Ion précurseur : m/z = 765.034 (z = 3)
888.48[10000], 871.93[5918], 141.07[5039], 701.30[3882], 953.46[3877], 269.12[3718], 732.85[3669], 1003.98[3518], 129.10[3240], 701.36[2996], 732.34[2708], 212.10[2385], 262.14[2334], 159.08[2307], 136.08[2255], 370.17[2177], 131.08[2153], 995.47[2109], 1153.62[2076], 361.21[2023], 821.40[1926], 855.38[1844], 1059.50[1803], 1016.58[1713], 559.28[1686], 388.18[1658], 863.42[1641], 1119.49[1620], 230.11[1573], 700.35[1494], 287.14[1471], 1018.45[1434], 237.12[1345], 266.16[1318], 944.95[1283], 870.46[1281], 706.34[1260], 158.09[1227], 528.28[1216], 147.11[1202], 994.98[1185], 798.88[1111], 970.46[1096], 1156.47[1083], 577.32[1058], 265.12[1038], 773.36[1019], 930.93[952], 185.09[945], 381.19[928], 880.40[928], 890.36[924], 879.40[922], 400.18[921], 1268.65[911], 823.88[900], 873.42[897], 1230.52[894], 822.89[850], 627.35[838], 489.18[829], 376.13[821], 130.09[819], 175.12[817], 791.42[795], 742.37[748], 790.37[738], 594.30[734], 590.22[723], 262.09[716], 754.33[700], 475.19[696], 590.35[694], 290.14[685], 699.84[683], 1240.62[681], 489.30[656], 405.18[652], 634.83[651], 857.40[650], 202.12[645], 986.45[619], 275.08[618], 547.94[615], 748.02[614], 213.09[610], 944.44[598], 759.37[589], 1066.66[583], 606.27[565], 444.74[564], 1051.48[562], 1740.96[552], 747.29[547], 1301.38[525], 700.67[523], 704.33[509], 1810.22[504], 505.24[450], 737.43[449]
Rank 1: GTQTYTC[Carbamidomethyl]NVN[Deamidated]HKPSNTKVDK - probable
PTMs: carbamidomethylation on C7 and deamidation on N10; Residues the ladder does not order: G1-T2, C7-V9, S14-N15
Annotated peaks:
147.11: y1+
262.14: y2+
361.21: y3+
489.30: y4+
590.35: y5+
791.42: y7+
888.48: y8+
444.74: y8++
1016.58: y9+
1153.62: y10+
577.32: y10++
1268.65: y11+
634.83: y11++
821.40: y14++
871.93: y15++
953.46: y16++
1003.98: y17++
159.08: b2+
287.14: b3+
388.18: b4+
129.10: y1-H2O+
130.09: y1-NH3+
870.46: y8-H2O+
863.42: y15-NH3++
944.95: y16-NH3++
994.98: y17-H2O++
995.47: y17-NH3++
1059.50: y18-NH3++
141.07: b2-H2O+
269.12: b3-H2O+
370.17: b4-H2O+
131.08: a2+
185.09: internal PS
202.12: internal TQ-CO
212.10: internal TQ-H2O
230.11: internal TQ
237.12: internal TY-CO
262.09: internal TC[Carbamidomethyl]
265.12: internal TY
266.16: internal HK
275.08: internal C[Carbamidomethyl]N
376.13: internal TC[Carbamidomethyl]N
381.19: internal N[Deamidated]HK
400.18: internal PSNT
475.19: internal TC[Carbamidomethyl]NV
489.18: internal C[Carbamidomethyl]NVN[Deamidated]
528.28: internal PSNTK
627.35: internal PSNTKV
136.08: imm(Y)

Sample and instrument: The sample derives from Homo sapiens. Experimental condition: clinical group: histologically normal; time: fetal; material: gut; extract: basic reversed-phase peptide fractionation; method: basic reversed-phase fractionation, LTQ Orbitrap Elite; fraction: 12. Which fragmentation method? HCD.